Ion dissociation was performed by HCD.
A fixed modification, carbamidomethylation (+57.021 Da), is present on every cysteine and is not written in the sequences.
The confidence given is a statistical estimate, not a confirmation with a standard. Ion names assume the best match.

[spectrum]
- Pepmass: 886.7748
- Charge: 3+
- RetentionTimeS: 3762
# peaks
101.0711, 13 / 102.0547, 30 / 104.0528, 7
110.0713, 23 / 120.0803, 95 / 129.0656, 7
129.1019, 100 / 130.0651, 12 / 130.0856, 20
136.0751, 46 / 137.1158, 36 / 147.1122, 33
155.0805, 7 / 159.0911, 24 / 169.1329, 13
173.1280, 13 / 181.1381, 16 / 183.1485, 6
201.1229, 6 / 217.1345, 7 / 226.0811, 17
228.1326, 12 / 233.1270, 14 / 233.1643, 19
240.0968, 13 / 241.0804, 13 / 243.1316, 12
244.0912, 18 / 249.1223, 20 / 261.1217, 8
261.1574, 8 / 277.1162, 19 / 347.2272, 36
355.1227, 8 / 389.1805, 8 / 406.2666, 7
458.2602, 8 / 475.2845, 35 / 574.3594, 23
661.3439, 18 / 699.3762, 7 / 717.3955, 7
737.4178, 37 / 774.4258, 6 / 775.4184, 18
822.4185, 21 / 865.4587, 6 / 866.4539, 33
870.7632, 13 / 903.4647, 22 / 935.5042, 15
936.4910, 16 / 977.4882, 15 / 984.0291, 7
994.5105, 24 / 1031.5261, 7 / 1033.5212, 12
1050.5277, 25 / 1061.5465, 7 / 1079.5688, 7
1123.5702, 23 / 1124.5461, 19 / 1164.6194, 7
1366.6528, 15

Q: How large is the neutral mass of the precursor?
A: That works out to 2657.303 Da: (m/z − 1.00728) × 3.

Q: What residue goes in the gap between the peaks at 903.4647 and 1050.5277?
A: For a gap of 147.0630, the match is phenylalanine (F), with residue mass 147.0684.

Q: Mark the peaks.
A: 147.1122 -> y1, 347.2272 -> y3, 475.2845 -> y4, 574.3594 -> y5, 737.4178 -> y6, 866.4539 -> y7, 994.5105 -> y8, 1123.5702 -> y9, 1366.6528 -> y11, 277.1162 -> b2, 717.3955 -> b6, 903.4647 -> b7, 1050.5277 -> b8, 129.1019 -> y1-H2O, 130.0856 -> y1-NH3, 458.2602 -> y4-NH3, 977.4882 -> y8-NH3, 699.3762 -> b6-H2O, 1033.5212 -> b8-NH3, 102.0547 -> a1, 249.1223 -> a2, 173.1280 -> internal TV-CO, 201.1229 -> internal TV, 226.0811 -> internal EN-H2O, 228.1326 -> internal VQ, 233.1643 -> internal FL-CO, 243.1316 -> internal IE, 244.0912 -> internal EN, 261.1574 -> internal FL, 101.0711 -> immonium Q, 120.0803 -> immonium F, 136.0751 -> immonium Y, 159.0911 -> immonium W

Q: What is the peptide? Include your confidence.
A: EFLKQAWFIENEEQEYVQTVK, probability 0.99

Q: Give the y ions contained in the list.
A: y1, y3, y4, y5, y6, y7, y8, y9 and y11.

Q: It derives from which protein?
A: Annexin A1 (ANXA1, P04083), residues 6 to 26.

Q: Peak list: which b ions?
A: b2, b6, b7 and b8.

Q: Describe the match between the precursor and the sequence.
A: Referenced to the computed m/z of 886.7744, the error is +0.5 ppm.